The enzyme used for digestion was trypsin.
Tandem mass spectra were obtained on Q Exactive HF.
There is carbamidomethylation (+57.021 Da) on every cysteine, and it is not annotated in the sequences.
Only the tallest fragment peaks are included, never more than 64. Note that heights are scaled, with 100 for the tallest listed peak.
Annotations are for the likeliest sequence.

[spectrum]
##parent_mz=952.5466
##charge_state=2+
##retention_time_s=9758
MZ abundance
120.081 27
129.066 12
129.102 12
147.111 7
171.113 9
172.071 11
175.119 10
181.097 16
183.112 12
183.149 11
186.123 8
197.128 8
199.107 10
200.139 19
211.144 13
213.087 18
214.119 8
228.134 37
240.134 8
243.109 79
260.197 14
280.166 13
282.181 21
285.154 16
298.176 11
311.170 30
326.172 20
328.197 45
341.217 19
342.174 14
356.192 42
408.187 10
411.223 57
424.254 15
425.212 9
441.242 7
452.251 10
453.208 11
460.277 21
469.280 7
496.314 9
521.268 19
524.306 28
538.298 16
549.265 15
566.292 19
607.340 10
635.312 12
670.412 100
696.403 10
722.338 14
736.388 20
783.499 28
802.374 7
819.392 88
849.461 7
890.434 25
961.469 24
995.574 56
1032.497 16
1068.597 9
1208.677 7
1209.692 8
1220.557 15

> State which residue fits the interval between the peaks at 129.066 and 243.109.
A difference of 114.043 is observed; it matches asparagine (N), residue mass 114.043.

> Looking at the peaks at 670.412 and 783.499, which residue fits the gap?
Gap of 113.087 observed, consistent with residue mass 113.084 for leucine or isoleucine (L/I).

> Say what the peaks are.
y1 +K (147.111); y2 +I (260.197); y4 +AE (460.277); y6 +PL (670.412); y7 +I (783.499); y9 +PD (995.574); y11 +NV (1208.677); b2 +AG (129.066); b3 +N (243.109); b4 +I (356.192); b5 +L (469.280); b7 +NI (696.403); y1-H2O (129.102); b5-NH3 (452.251); b6-NH3 (566.292); a4 (328.197); internal-PLA (282.181); internal-GNI (285.154); internal-NVP (311.170); internal-PDI (326.172); internal-NIL (341.217); internal-NIN (342.174); internal-PLAE (411.223); internal-INVP (424.254); internal-NINV (441.242); internal-PLAEI (524.306)

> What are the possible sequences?
AGNILNINVPDIPLAEIK (confidence 0.99)
Another precursor seems to contribute: GNPTVEAEVHLEGGFVGMAAAPSGASTGSR, charge 3, m/z 952.79; its peaks: b2 (172.071); y1 (175.119); y7 (635.312); y8 (722.338); y9 (819.392); y10 (890.434); y11 (961.469)